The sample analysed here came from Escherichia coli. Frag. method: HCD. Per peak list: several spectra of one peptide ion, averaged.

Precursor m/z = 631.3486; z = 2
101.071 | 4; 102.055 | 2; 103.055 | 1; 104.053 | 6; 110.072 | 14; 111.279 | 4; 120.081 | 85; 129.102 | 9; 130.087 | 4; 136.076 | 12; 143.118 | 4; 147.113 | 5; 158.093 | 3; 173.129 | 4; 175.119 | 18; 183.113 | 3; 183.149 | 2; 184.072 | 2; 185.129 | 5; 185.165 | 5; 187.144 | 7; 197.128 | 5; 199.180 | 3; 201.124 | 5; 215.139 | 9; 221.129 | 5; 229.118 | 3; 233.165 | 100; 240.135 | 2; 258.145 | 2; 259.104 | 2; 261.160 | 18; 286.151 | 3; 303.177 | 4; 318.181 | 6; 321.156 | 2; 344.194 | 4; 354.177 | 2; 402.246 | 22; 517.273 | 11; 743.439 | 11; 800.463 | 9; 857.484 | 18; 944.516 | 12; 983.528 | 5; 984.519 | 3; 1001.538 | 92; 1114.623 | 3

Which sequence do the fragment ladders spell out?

The precursor's neutral mass is 1260.683 Da, given m/z 631.3486 and charge 2+.

The y-ion series, read from the C-terminus, with a start of 19.018 (water plus a proton):
y1 175.119: +156.101 = R
y2 303.177: +128.058 = Q
y3 402.246: +99.069 = V
y4 517.273: +115.027 = D
y6 743.439: +226.166 = perhaps L/I + L/I
y7 800.463: +57.024 = G
y8 857.484: +57.021 = G
y9 944.516: +87.032 = S
y10 1001.538: +57.022 = G
y11 1114.623: +113.085 = L/I
Spacing between the final y ion and MH+: 147.07 = F

From a start of one proton (1.007), the b ions read from the N-terminal end:
b2 261.160: +260.153 = a gap that could be F + L/I
b3 318.181: +57.021 = G

Putting the steps together: FLGSGG(226.166 Da)DVQR. This is not a full sequence. Any L could be I.

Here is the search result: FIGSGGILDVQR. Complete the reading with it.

IL weighs 226.168, for the gap of 226.166.
Peptide mass: 1260.683 Da (calculated).

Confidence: almost certain
Peak annotations: imm Q (101.071), imm F (120.081), y1-NH3 (158.093), y1 (175.119), internal-LD-CO (201.124), internal-LD (229.118), a2 (233.165), internal-IGS-H2O (240.135), internal-IGS (258.145), internal-GSGG (259.104), b2 (261.160), y2-NH3 (286.151), y2 (303.177), b3 (318.181), y3 (402.246), y4 (517.273), y6 (743.439), y7 (800.463), y8 (857.484), y9 (944.516), y10-H2O (983.528), y10-NH3 (984.519), y10 (1001.538), y11 (1114.623)